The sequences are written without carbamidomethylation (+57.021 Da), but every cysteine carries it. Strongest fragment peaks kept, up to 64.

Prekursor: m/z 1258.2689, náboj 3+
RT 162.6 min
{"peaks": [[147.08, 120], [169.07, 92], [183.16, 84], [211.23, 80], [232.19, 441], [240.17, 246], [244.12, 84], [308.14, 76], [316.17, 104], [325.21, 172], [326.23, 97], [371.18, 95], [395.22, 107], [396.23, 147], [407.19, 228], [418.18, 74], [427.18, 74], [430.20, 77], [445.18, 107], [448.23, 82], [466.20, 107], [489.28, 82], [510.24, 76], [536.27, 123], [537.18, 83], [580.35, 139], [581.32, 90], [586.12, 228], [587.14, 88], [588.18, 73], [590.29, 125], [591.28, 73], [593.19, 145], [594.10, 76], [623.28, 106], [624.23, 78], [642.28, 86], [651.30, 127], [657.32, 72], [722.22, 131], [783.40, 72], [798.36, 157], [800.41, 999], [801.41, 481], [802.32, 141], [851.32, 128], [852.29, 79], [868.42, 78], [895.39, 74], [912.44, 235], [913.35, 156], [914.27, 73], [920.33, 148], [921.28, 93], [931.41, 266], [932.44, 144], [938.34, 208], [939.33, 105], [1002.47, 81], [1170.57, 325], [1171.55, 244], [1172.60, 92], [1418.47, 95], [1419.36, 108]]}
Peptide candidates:
  YDQWEESPPLSANAFNPLNASASLPAAMPITAADGR (high)
Modified residues: none
Molecular formula: C166H250N44O55S
Monoisotopic mass: 3771.7839 Da
Share of listed intensity explained: 54%
Backbone bonds with an ion: 16 of 35
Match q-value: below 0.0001
Observed mass: 3771.785 Da
Residues the ladder does not order: Y1-Q3, P8-L10, S11-F15, N16-S23, P25-A26, P29-I30, A33-D34, G35-R36
Ions assigned:
- 232.19: y2
- 407.19: b3
- 418.18: y4
- 466.20: y9++
- 489.28: y5
- 590.29: y6
- 593.19: b4
- 623.28: b10++
- 642.28: y13++
- 722.22: b5
- 783.40: y8-NH3
- 800.41: y8
- 801.41: y8 13C
- 851.32: b6
- 852.29: b6 13C
- 868.42: b15++
- 920.33: b7-H2O
- 931.41: y9
- 932.44: y9 13C
- 938.34: b7
- 939.33: b7 13C
- 1002.47: y10
- 1170.57: y12
- 1171.55: y12 13C
- 1418.47: y29++

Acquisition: The enzyme used for digestion was trypsin. Acquired with HCD fragmentation. Low-resolution MS/MS; allow 0.5 m/z on fragment masses.